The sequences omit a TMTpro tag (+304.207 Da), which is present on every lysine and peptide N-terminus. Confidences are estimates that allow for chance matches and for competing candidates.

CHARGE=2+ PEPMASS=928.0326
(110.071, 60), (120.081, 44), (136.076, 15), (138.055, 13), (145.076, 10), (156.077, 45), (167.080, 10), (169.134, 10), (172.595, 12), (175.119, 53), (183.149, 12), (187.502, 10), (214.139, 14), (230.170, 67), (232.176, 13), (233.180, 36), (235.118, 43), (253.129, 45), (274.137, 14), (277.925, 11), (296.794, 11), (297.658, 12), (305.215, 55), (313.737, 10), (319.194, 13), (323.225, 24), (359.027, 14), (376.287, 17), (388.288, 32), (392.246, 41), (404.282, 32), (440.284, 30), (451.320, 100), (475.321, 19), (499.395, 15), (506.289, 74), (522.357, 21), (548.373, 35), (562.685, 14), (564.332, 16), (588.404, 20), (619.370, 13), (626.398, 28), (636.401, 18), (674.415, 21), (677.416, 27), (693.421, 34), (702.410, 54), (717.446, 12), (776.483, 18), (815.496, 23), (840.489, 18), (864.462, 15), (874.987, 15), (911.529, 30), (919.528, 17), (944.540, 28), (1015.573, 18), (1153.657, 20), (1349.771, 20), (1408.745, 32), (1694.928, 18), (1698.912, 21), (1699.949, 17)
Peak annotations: 451.32: y1; 506.29: b2; 305.22: intact tag; 702.41: b4; 120.08: F immonium; 392.25: b1; 693.42: y4; 911.53: y6; 944.54: b6; 815.50: b5; 674.42: a4; 522.36: y2; 1349.77: y10; 1153.66: y8; 840.49: y5; 636.40: y3; 1015.57: b7; 619.37: y3-17
Rank 1: SNPVLEAFGNAK (prob. 99%)
Modifications: only the fixed ones; Mass error: +0.5 ppm; Share of listed intensity explained: 38%; Cleavages seen: 10 of 11; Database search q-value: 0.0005

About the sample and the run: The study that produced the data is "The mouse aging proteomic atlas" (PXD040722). Sample: Mus musculus. Conditions of this sample: strain: C57BL/6J; genotype: wild type; mixed in run: ages 6, 15, 24 and 30 months. Digest: trypsin. Instrument of acquisition: Orbitrap Fusion Lumos.